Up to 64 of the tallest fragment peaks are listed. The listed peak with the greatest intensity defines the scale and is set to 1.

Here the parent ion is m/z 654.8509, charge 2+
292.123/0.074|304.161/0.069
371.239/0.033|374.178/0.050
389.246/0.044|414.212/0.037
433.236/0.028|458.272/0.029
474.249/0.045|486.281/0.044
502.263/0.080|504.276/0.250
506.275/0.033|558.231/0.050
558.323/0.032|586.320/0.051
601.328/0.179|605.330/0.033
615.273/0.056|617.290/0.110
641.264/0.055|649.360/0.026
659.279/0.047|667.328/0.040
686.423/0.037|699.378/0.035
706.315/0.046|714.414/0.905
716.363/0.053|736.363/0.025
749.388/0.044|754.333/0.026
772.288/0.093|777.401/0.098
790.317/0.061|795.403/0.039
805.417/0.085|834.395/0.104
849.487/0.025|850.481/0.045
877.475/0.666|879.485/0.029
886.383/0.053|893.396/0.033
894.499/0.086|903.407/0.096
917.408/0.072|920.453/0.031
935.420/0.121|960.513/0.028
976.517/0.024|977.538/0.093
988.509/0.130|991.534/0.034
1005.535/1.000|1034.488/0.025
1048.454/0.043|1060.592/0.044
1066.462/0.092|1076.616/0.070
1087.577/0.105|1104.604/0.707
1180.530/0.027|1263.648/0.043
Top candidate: KFIDPIYQVW [99%]
Mods: none
Calculated mass: 1307.6914 Da
Bond coverage: 7 of 9
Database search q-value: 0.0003
From protein: RNA polymerase I-specific transcription initiation factor RRN3 (RRN3, Q9NYV6)
Precursor neutral mass: 1307.687 Da
Order not shown by the fragments: K1-I3
Assigned peaks: 1005.535 is b8, 714.414 is b6, 1104.604 is b9, 877.475 is b7, 504.276 is b4, 601.328 is b5, 988.509 is b8-NH3, 1087.577 is b9-NH3, 903.407 is y7-NH3, 977.538 is a8, 805.417 is y6, 502.263 is PIYQ internal, 292.123 is YQ internal, 1076.616 is a9, 304.161 is y2, 389.246 is b3, 686.423 is a6, 414.212 is y3-H2O, 371.239 is b3-H2O, 920.453 is y7, 849.487 is a7
Probably mixed in: IYPSNMQTMLL (2+), giving 605.330 is y5, 706.315 is b6, 736.363 is y6, 935.420 is b8, 1034.488 is y9, 1066.462 is b9

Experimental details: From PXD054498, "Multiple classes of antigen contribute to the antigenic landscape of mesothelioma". This sample is of Homo sapiens origin. Pleural effusion cells lysed; HLA class I complexes immunoprecipitated with W6/32 on Protein A resin, eluted with 10% acetic acid, filtered through a 5 kDa cutoff; Evosep One Whisper 20 SPD, timsTOF Pro 2 DDA with iRT peptides. Conditions of this sample: material: pleural effusion cells; clinical group: epithelioid malignant pleural mesothelioma; extract: HLA class I peptides (W6/32 immunoprecipitation). No protease step here; the peptides were measured undigested. Spectrometer: Bruker Daltonics timsTOF series.